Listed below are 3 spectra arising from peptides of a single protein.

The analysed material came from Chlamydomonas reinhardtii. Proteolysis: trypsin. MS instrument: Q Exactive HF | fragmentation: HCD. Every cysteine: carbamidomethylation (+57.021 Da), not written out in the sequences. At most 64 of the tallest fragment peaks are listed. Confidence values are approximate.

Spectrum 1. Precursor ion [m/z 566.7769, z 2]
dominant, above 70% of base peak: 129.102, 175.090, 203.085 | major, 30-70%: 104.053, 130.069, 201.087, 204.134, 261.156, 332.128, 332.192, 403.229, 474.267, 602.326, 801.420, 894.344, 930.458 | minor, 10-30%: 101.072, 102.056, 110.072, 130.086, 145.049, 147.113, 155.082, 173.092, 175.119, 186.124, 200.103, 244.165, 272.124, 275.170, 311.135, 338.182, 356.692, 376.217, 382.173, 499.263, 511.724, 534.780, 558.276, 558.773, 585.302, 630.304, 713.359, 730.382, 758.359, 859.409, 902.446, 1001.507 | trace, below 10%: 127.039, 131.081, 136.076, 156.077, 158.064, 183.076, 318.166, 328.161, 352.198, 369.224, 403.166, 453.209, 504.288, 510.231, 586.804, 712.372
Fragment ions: y1 = 147.113, y2 = 204.134, y3 = 261.156, y4 = 332.192, y5 = 403.229, y6 = 474.267, y7 = 602.326, y8 = 730.382, y9 = 801.420, y10 = 930.458, y11 = 1001.507, b2 = 203.085, b3 = 332.128, b4 = 403.166, y1-H2O = 129.102, y1-NH3 = 130.086, y2-H2O = 186.124, y7-NH3 = 585.302, y8-NH3 = 713.359, a2 = 175.090, int(AE-CO) = 173.092, int(AE-H2O) = 183.076, int(AQ) = 200.103, int(AE) = 201.087, int(AEA) = 272.124, int(AQQ) = 328.161, imm Q = 101.072, imm E = 102.056, imm M = 104.053
Call: MAEAQQAAAGGK (99%)

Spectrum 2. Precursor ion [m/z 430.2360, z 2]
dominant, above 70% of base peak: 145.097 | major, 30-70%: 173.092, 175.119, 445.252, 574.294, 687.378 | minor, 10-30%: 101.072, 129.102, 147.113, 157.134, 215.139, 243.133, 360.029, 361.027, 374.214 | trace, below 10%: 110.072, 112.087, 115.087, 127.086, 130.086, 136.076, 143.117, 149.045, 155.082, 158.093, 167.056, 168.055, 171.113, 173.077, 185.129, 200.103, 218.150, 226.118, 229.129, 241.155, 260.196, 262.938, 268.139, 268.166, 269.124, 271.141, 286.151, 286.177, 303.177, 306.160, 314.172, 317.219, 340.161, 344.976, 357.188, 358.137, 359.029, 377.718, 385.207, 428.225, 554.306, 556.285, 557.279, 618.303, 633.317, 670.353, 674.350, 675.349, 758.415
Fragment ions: y1 = 175.119, y2 = 303.177, y3 = 374.214, y4 = 445.252, y5 = 574.294, y6 = 687.378, y7 = 758.415, b2 = 173.092, b3 = 286.177, y1-NH3 = 158.093, y2-NH3 = 286.151, y3-NH3 = 357.188, y4-NH3 = 428.225, y5-H2O = 556.285, y6-NH3 = 670.353, b2-H2O = 155.082, b3-H2O = 268.166, a2 = 145.097, int(AL-CO) = 157.134, int(AL) = 185.129, int(AQ) = 200.103, int(LE-CO) = 215.139, int(LE) = 243.133, int(AAQ) = 271.141, int(ALE) = 314.172, int(ALEA) = 385.207, imm Q = 101.072, imm R-NH3 = 112.087
Call: TALEAAQR (99%)

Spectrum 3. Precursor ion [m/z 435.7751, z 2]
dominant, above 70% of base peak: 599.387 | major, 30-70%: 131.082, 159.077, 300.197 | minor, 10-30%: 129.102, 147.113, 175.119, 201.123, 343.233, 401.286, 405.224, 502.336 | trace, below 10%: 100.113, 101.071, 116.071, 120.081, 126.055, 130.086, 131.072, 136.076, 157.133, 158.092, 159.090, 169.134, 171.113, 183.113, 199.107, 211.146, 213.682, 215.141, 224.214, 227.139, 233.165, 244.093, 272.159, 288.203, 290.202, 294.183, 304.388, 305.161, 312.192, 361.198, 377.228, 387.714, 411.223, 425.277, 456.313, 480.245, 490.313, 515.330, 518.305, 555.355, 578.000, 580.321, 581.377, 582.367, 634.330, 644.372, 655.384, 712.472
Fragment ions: y1 = 175.119, y2 = 288.203, y3 = 401.286, y4 = 502.336, y5 = 599.387, y5++ = 300.197, y6 = 712.472, b2 = 159.077, b3 = 272.159, y1-NH3 = 158.092, y5-H2O = 581.377, y5-NH3 = 582.367, a2 = 131.082, int(PT-CO) = 171.113, int(PT) = 199.107, int(LP) = 211.146, int(TL) = 215.141, int(LPT-H2O) = 294.183, int(LPT) = 312.192, int(LPTL) = 425.277
Call: SALPTLLR (99%)

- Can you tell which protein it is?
  WW domain-containing protein (CHLRE_06g278234v5, A0A2K3DP80).

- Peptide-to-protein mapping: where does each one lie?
  SALPTLLR (180-187), TALEAAQR (813-820), MAEAQQAAAGGK (1068-1079).

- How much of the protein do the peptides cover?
  Sequence coverage is 3% (28 of 1079 residues).